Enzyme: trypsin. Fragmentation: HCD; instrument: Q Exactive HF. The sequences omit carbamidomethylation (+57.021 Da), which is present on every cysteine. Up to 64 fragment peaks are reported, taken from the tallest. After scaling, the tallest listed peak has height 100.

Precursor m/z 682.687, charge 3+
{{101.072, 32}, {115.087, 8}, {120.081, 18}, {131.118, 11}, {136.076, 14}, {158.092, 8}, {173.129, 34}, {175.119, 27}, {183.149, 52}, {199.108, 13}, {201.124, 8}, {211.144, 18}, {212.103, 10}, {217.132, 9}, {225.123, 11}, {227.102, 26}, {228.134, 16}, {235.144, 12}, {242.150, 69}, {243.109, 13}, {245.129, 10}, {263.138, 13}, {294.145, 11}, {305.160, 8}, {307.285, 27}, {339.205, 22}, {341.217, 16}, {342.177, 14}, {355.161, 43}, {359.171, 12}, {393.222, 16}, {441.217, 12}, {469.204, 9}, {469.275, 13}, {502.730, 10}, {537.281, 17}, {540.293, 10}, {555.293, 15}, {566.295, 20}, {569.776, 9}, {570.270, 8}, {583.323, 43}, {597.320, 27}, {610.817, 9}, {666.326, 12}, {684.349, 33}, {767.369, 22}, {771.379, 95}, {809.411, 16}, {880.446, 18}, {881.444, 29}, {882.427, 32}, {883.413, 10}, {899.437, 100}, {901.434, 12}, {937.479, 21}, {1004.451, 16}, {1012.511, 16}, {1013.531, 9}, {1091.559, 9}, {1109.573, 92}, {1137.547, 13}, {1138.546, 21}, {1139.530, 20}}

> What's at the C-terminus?
That is arginine (R).

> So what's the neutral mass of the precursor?
That works out to 2045.039 Da: (m/z − 1.00728) × 3.

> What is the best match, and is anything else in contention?
LQVQNPEQPLQSSGFAFR
Reliability: 99%

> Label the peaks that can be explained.
899.437 -> y8, 771.379 -> y7, 1109.573 -> y10, 242.150 -> b2, 183.149 -> int. PL-CO, 355.161 -> int. PEQ, 583.323 -> b5, 684.349 -> y6, 101.072 -> immonium Q, 882.427 -> y8-NH3, 881.444 -> y8-H2O, 175.119 -> y1, 597.320 -> y5, 227.102 -> int. PE, 339.205 -> int. QPL, 937.479 -> b8, 566.295 -> b5-NH3, 120.081 -> immonium F, 211.144 -> int. PL, 341.217 -> b3, 393.222 -> y3, 1012.511 -> y9, 228.134 -> int. QV, 809.411 -> b7, 555.293 -> y10 2+, 342.177 -> int. VQN, 469.275 -> b4, 243.109 -> int. QN, 199.108 -> int. PE-CO, 666.326 -> y6-H2O, 441.217 -> y8-H2O 2+, 225.123 -> b2-NH3, 212.103 -> int. NP, 540.293 -> y4, 469.204 -> int. QNPE, 610.817 -> y11-NH3 2+, 1091.559 -> y10-H2O, 305.160 -> y2-NH3, 158.092 -> y1-NH3